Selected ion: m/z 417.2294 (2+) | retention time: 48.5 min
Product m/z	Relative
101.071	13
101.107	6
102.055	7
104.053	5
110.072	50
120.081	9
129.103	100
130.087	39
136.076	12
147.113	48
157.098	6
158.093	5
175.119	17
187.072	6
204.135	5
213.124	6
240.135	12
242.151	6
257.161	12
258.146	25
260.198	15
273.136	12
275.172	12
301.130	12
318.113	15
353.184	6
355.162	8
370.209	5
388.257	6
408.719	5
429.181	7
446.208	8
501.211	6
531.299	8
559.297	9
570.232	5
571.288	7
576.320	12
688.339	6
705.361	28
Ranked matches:
* KEGMIQK - 0.60
* KEGMLQK - 0.35
I/L variants: identical fragment masses.
Peak assignments under the best match: {"y1-18": 129.103, "y1": 147.113, "y1-17": 130.087, "y6": 705.361, "b2": 258.146, "internal EGM": 318.113, "imm. Q": 101.071, "y2": 275.172, "y5": 576.320, "b2-18": 240.135, "y2-18": 257.161, "b5": 559.297, "a5": 531.299, "b4": 446.208, "b4-17": 429.181, "imm. E": 102.055, "y6^2+": 353.184, "internal EG": 187.072, "internal IQ": 242.151, "y6-17": 688.339, "y3": 388.257, "a1": 101.107, "imm. M": 104.053, "prec-17^2+": 408.719}

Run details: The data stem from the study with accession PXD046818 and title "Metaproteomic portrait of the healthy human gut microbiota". Sample details: organism: human gut metagenome; material: feces; clinical group: healthy. The digesting enzyme was trypsin. Data were collected with HCD fragmentation on orbitrap.